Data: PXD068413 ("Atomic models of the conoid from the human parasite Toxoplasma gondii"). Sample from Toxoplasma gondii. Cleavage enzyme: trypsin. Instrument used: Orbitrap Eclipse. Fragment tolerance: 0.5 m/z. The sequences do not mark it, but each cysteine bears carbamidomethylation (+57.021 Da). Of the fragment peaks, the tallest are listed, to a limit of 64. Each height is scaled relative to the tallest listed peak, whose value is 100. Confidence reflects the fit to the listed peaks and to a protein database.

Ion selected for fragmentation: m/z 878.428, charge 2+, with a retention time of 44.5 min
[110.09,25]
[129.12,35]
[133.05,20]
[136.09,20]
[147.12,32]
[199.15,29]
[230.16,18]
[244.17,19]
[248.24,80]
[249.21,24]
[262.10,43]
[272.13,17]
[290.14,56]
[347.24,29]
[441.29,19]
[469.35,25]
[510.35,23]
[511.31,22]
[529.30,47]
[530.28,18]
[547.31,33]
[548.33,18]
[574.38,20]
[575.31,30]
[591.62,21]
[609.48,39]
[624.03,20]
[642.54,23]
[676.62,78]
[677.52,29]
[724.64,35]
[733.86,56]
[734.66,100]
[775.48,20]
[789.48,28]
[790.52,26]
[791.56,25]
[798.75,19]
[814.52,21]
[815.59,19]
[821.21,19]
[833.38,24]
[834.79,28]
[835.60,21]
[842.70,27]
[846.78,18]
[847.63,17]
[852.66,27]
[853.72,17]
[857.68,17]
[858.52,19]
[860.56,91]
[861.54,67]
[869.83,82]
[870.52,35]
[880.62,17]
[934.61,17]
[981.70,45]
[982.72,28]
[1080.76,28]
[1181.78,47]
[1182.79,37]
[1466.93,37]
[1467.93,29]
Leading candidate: CEN(deam)GLTVEKDVYVTK, highly likely
PTMs: deamidation on N3 | Chemical formula: C75H122N18O28S | Theoretical neutral mass: 1754.8397 Da | Share of listed intensity explained: 54% | Backbone bonds with an ion: 12 of 14 | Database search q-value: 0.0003 | Protein: Uncharacterized protein (TGME49_231410, A0A125YYF7) | Organism: Toxoplasma gondii | Order not shown by the fragments: N3-L5
Fragment matches:
- 869.83: parent-H2O++
- 248.24: y2
- 676.62: y12++ or b6
- 290.14: b2
- 733.86: y13++
- 1181.78: y10
- 981.70: y8
- 262.10: a2
- 609.48: y5
- 1182.79: y10 isotope
- 1466.93: y13
- 724.64: y6
- 129.12: y1-H2O
- 547.31: a5
- 147.12: y1
- 575.31: b5
- 347.24: y3
- 1467.93: y13 isotope
- 982.72: y8 isotope
- 1080.76: y9
- 852.66: y7
- 510.35: y4
- 591.62: y10++
- 574.38: b10++
- 136.09: Imm-Y
- 775.48: b7
- 624.03: b11++
- 133.05: a1
- 798.75: y14++
- 853.72: y7 isotope
- 272.13: b2-H2O